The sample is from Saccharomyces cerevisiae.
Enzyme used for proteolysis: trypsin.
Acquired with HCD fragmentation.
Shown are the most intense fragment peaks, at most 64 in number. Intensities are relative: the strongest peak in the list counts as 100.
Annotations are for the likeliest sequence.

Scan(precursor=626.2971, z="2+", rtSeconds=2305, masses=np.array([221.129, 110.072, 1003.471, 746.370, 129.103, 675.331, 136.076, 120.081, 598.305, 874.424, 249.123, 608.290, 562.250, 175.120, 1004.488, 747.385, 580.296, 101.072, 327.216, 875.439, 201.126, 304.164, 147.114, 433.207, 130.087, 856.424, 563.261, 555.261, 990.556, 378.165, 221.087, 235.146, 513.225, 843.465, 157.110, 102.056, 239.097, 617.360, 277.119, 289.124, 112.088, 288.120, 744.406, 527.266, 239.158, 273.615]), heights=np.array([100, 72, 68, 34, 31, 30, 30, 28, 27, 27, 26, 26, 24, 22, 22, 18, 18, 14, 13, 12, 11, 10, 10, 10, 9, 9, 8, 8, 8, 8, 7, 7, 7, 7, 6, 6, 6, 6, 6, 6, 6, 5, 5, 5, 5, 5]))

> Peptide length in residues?
10 residues in total.

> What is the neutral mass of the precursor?
1250.580 Da, calculated as (m/z − 1.00728) × 2.

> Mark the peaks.
101.07 imm(Q); 102.06 imm(E); 112.09 imm(R-NH3); 120.08 imm(F); 157.11 y1-H2O; 175.12 y1; 221.13 a2; 249.12 b2; 277.12 int FE; 304.16 y2; 378.17 b3; 433.21 y3; 562.25 y4; 675.33 y5; 746.37 y6; 856.42 y7-H2O; 874.42 y7; 1003.47 y8

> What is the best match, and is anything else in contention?
TFEQALEEER
P(correct): 0.99

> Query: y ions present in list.
y1, y2, y3, y4, y5, y6, y7 and y8.

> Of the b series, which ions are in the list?
b2 and b3.